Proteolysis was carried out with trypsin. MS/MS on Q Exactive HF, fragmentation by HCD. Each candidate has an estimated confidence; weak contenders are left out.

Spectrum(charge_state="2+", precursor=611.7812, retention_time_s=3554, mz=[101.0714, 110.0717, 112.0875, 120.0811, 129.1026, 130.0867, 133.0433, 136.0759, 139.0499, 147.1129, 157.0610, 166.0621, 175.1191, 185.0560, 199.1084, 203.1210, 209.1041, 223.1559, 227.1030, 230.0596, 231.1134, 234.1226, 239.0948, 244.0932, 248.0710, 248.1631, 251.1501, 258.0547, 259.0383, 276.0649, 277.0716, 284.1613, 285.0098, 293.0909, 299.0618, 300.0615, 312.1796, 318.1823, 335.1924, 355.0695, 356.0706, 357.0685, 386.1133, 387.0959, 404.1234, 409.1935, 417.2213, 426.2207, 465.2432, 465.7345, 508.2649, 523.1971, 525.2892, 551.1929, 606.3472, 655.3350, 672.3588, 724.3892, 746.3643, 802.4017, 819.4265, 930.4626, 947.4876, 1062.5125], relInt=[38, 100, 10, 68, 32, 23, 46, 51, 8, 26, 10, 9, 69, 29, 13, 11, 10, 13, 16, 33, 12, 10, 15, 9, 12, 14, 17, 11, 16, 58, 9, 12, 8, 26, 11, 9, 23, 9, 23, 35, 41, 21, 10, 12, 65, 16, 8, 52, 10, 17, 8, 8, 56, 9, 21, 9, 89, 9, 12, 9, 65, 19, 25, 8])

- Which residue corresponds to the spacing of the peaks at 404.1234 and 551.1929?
  gap=147.0695; residue=phenylalanine (F); residue mass=147.0684

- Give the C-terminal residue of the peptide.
  Arginine (R)

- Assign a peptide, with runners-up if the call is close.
  C(cam)DQFFVNHR 0.90

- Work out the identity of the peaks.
  y1 175.1191
y2 312.1796
y3 426.2207
y4 525.2892
y5 672.3588
y6 819.4265
y7 947.4876
y8 1062.5125
b2 276.0649
b3 404.1234
b4 551.1929
y3-NH3 409.1935
y4-NH3 508.2649
y5-NH3 655.3350
y6-NH3 802.4017
y7-NH3 930.4626
y7-NH3++ 465.7345
b2-H2O 258.0547
b3-H2O 386.1133
b3-NH3 387.0959
a1 133.0433
a2 248.0710
a4 523.1971
internal-DQ 244.0932
immonium Q 101.0714
immonium H 110.0717
immonium R-NH3 112.0875
immonium F 120.0811

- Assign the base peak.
  m/z 110.0717 is identified as immonium H, representing the immonium ion of histidine.